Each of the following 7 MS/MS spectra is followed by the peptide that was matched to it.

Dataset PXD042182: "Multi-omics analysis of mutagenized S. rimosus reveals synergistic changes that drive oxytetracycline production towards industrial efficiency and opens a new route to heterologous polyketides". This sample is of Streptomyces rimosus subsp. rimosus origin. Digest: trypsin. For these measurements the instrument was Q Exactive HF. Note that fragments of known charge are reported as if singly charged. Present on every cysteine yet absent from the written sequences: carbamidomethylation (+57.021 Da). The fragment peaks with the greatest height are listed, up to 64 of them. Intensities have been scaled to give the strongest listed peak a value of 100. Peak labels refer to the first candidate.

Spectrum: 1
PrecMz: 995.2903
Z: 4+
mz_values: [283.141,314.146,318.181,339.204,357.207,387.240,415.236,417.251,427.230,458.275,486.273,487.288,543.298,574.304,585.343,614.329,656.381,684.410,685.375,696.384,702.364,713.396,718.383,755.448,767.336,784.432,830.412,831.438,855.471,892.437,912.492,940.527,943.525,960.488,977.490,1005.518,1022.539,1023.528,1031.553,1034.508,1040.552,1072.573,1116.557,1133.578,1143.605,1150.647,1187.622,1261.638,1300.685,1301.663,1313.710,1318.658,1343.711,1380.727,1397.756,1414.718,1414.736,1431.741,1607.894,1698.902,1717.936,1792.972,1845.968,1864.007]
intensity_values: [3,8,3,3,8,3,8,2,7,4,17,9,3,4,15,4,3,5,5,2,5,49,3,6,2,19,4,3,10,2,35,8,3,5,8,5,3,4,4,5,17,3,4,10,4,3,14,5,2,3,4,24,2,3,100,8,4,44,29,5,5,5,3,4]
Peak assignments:
y(6)	713.396
y(7)	784.432
y(8)	855.471
y(9)	912.492
y(10)	1040.552
y(11)	1187.622
y(13)	1397.756
y(15)	1607.894
y(17)	1792.972
y(18)	1864.007
b(3)	314.146
b(4)	427.230
b(5)	574.304
b(6)	702.364
b(7)	830.412
b(8)	977.490
b(9)	1034.508
b(10)	1133.578
b(11)	1261.638
b(12)	1318.658
b(13)	1431.741
b(16)	1698.902
b(17)	1845.968
y(10)-H2O	1022.539
y(10)-NH3	1023.528
y(13)-NH3	1380.727
y(16)-H2O	1717.936
b(10)-NH3	1116.557
b(13)-NH3	1414.718
internal GQP	283.141
internal AVF	318.181
internal QPI	339.204
internal PAVF	415.236
internal VFAV	417.251
internal PLFQ	486.273
internal PLFQG	543.298
internal PAVFAV	585.343
internal PLFQGA	614.329
Proposed peptide: NQALFQQFGVQGIPAVFAVVAGQPIPLFQGAAPEAQIR (secure)

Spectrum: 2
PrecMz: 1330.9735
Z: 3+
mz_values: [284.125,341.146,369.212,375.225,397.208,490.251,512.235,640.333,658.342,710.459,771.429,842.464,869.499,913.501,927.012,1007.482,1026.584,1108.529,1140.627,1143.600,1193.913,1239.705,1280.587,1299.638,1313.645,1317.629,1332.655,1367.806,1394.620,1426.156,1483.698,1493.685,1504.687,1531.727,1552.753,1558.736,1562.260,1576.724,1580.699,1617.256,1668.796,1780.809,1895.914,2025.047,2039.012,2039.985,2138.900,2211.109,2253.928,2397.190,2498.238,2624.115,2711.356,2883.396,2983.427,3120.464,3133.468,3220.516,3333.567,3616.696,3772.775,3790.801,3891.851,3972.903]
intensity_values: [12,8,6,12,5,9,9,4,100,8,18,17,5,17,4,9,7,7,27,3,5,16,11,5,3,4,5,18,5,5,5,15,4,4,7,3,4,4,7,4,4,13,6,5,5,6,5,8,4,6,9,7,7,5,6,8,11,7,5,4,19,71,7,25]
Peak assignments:
y(3)	375.225
y(4)	490.251
y(6)	658.342
y(7)	771.429
y(8)	842.464
y(9)	913.501
y(10)	1026.584
y(11)	1140.627
y(12)	1239.705
y(13)	1367.806
y(16)++	869.499
y(17)++	927.012
y(19)	2025.047
y(21)	2211.109
y(23)	2397.190
y(24)	2498.238
y(26)	2711.356
y(28)	2883.396
y(36)	3790.801
y(36)++	1895.914
y(37)	3891.851
b(9)	1007.482
b(10)	1108.529
b(12)	1280.587
b(13)	1394.620
b(14)	1493.685
b(17)	1780.809
b(21)	2138.900
b(22)	2253.928
b(25)	2624.115
b(27)++	1426.156
b(31)	3220.516
b(32)	3333.567
b(35)	3616.696
y(6)-H2O	640.333
y(29)-H2O++	1483.698
y(30)-NH3++	1552.753
y(31)-NH3++	1617.256
y(36)-H2O	3772.775
b(15)-H2O	1576.724
internal PAD	284.125
internal PDQ	341.146
internal LPAD	397.208
internal PADID	512.235
Proposed peptide: VTPDQSIEHTGDNVTGEGEGDDEQIKVNLAALPADIDK (secure)

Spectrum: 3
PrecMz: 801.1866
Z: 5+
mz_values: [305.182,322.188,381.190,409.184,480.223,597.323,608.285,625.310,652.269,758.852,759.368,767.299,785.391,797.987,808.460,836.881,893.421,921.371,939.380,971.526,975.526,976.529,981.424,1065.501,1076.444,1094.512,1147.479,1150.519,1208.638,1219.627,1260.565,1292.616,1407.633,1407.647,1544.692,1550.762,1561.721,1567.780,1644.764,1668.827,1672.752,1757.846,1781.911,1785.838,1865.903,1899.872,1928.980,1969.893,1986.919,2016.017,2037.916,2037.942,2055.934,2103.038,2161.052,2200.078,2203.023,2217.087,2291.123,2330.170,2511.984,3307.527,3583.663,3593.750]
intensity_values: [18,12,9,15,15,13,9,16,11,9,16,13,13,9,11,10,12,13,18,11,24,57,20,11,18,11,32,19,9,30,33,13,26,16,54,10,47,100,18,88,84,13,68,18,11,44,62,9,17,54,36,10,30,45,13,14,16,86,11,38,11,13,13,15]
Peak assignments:
y(3)	305.182
y(7)	808.460
y(10)	1208.638
y(13)	1567.780
y(14)	1668.827
y(15)	1781.911
y(16)	1928.980
y(17)	2016.017
y(18)	2103.038
y(19)	2217.087
y(20)	2330.170
y(32)	3593.750
y(33)++	1865.903
b(4)	409.184
b(5)	480.223
b(7)	652.269
b(8)	767.299
b(10)	939.380
b(11)	1076.444
b(12)	1147.479
b(13)	1260.565
b(14)	1407.633
b(15)	1544.692
b(16)	1672.752
b(16)++	836.881
b(17)	1785.838
b(17)++	893.421
b(18)	1899.872
b(19)	1986.919
b(29)+++	1065.501
b(30)	3307.527
y(13)-NH3	1550.762
y(19)-NH3	2200.078
b(10)-H2O	921.371
b(19)-NH3	1969.893
b(20)-H2O	2055.934
a(4)	381.190
a(16)	1644.764
a(17)	1757.846
internal HAI	322.188
Proposed peptide: AAEHAGDDATHAIFHQLNSSFITPFDREDIYNLASK (secure)

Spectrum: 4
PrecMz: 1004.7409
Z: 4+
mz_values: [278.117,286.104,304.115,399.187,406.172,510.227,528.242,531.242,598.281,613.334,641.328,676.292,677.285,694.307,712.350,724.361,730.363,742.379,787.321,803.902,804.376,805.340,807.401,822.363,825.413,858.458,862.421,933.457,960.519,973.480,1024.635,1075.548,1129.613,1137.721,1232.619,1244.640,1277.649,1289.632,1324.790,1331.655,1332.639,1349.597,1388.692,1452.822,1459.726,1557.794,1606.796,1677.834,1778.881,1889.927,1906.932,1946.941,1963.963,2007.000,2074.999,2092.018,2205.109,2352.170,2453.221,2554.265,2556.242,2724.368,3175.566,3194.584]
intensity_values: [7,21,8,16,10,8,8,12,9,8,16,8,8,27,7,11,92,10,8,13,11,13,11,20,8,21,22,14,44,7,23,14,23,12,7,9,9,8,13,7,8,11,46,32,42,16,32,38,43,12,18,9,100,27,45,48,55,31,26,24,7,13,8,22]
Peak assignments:
y(6)	730.363
y(7)	858.458
y(10)	1129.613
y(11)	1244.640
y(13)	1388.692
y(14)	1459.726
y(15)	1606.796
y(15)++	803.902
y(16)	1677.834
y(17)	1778.881
y(18)	1906.932
y(19)	1963.963
y(20)	2092.018
y(21)	2205.109
y(22)	2352.170
y(23)	2453.221
y(24)	2554.265
y(24)++	1277.649
y(26)	2724.368
y(32)	3194.584
b(3)	304.115
b(5)	531.242
b(6)	694.307
b(7)	822.363
b(14)	1349.597
y(6)-H2O	712.350
y(18)-NH3	1889.927
y(19)-NH3	1946.941
y(19)-H2O++	973.480
y(20)-NH3	2074.999
b(3)-H2O	286.104
b(4)-H2O	399.187
b(6)-H2O	676.292
b(6)-NH3	677.285
b(7)-NH3	805.340
internal NY	278.117
internal NYQ	406.172
Proposed peptide: DTSINYQPTGSGAGITTFLQGQTAFAGSDSALKPEEVEK (secure)

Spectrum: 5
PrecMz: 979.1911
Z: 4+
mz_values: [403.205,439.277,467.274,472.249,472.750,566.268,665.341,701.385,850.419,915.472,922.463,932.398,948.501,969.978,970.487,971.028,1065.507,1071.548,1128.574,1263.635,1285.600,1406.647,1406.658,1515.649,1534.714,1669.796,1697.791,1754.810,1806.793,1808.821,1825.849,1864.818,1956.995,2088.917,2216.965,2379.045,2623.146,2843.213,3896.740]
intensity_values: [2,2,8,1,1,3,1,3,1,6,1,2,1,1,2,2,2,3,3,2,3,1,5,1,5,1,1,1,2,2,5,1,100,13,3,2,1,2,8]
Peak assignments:
y(5)	403.205
y(6)	566.268
y(7)	665.341
y(9)	850.419
y(11)	1065.507
y(13)	1285.600
y(15)	1515.649
y(18)	1806.793
y(19)++	932.398
y(21)	2088.917
y(23)	2216.965
y(26)	2623.146
y(28)	2843.213
b(5)	467.274
b(7)	701.385
b(9)++	472.249
b(10)	1071.548
b(11)	1128.574
b(13)	1406.658
b(14)	1534.714
b(15)	1697.791
b(16)	1754.810
b(17)	1825.849
b(17)-NH3	1808.821
a(5)	439.277
a(15)	1669.796
b(9)++ 13C	472.750
Proposed peptide: RGPGVPHQNQGYDQYGAPQGPGHDDGYNTGQVYGGGGR (secure)

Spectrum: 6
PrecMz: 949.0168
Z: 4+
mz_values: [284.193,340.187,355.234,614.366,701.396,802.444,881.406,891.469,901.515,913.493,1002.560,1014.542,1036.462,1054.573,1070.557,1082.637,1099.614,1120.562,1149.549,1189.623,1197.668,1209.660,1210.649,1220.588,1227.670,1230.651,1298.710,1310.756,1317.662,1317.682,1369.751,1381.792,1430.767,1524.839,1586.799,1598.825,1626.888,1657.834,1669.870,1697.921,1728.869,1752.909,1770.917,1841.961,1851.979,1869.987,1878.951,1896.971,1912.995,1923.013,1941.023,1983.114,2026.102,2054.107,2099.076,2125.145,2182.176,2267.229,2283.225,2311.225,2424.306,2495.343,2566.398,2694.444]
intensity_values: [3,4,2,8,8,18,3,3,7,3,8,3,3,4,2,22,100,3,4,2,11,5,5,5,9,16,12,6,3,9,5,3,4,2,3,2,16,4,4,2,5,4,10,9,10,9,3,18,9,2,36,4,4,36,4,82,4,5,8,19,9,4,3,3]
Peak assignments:
y(6)	614.366
y(7)	701.396
y(8)	802.444
y(9)	901.515
y(10)	1002.560
y(11)	1099.614
y(12)	1227.670
y(13)	1298.710
y(14)	1369.751
b(4)	355.234
b(16)	1598.825
b(17)	1669.870
b(18)	1770.917
b(19)	1869.987
b(20)	1941.023
b(21)	2054.107
b(22)	2125.145
b(23)	2311.225
b(24)	2424.306
b(25)	2495.343
b(26)	2566.398
b(27)	2694.444
y(12)-H2O	1209.660
y(12)-NH3	1210.649
b(18)-H2O	1752.909
b(19)-H2O	1851.979
b(20)-H2O	1923.013
b(22)-NH3++	1054.573
a(21)	2026.102
a(23)	2283.225
internal VAL	284.193
Proposed peptide: VLAALDTVAAAHQAEHATVALAWLAAQPTVTSPIASAR (secure)

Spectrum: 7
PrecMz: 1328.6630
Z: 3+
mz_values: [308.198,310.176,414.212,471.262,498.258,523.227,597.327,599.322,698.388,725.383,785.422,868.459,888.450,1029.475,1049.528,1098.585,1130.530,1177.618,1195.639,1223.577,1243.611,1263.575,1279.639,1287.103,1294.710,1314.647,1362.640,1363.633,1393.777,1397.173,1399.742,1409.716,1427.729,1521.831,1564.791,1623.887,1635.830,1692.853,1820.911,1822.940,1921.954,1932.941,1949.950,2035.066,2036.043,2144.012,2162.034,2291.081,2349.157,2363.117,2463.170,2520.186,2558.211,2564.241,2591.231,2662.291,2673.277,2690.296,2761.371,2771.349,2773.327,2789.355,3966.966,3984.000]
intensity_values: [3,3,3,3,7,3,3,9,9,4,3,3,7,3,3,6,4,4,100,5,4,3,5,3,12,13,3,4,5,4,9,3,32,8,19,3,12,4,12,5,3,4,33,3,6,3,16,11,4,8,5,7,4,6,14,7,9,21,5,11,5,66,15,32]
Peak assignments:
y(2)	310.176
y(4)	498.258
y(5)	597.327
y(6)	725.383
y(7)	888.450
y(9)	1098.585
y(10)	1195.639
y(11)	1294.710
y(12)	1393.777
y(14)	1521.831
y(22)	2349.157
b(3)	414.212
b(8)	1029.475
b(9)	1130.530
b(10)	1243.611
b(11)	1314.647
b(12)	1427.729
b(13)	1564.791
b(14)	1635.830
b(15)	1692.853
b(16)	1820.911
b(17)	1949.950
b(19)	2162.034
b(20)	2291.081
b(22)	2463.170
b(23)	2520.186
b(24)	2591.231
b(25)	2690.296
b(26)	2789.355
y(10)-H2O	1177.618
b(12)-H2O	1409.716
b(17)-NH3	1932.941
b(19)-H2O	2144.012
b(22)-NH3++	1223.577
b(24)-H2O++	1287.103
b(25)-NH3	2673.277
b(26)-H2O	2771.349
a(12)	1399.742
a(17)	1921.954
a(25)	2662.291
a(26)	2761.371
parent	3984.000
internal PPI	308.198
internal PPIY	471.262
internal PPIYQ	599.322
internal PPIYQV	698.388
Proposed peptide: EQRPQNFETLAIHAGQEPDEATGAVVPPIYQVSTYK (secure)